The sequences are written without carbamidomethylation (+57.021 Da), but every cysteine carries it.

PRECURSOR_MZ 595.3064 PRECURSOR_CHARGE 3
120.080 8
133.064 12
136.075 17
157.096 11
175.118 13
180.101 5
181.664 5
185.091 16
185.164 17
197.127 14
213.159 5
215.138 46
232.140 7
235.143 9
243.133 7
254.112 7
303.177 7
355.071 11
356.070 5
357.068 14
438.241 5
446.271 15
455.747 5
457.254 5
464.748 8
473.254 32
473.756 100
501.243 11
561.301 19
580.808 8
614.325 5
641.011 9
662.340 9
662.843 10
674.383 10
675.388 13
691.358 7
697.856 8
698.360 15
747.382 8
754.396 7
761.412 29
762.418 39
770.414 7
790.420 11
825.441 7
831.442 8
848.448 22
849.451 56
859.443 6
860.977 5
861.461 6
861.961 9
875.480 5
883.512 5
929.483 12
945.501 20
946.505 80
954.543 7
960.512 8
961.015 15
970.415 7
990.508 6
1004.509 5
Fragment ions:
136.075	imm(Y)
175.118	y1
232.140	y2
235.143	a2
501.243	y5
580.808	y12-H2O(2+)
614.325	y6
770.414	y8
883.512	y9
954.543	y10
Ranked matches: {"VYVDESHALGVLGPDGR": "90%"}
Elemental formula: C78H122N22O26
Precursor error: +4.1 ppm
Explained intensity: 10%
Bond coverage: 7 of 16
Measured neutral mass: 1782.897 Da
Probable co-eluting peptide: ELPSSLDSALR, 2+, precursor 594.32. Ions: b2 243.133, y4 446.271, y5 561.301, y6 674.383, y7 761.412, y8 848.448, y9 945.501

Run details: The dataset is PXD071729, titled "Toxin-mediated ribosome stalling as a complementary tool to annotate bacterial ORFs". The sample under study is from Mycobacterium tuberculosis H37Rv. Enzymatic digestion was performed using trypsin. MS instrument: Orbitrap Eclipse.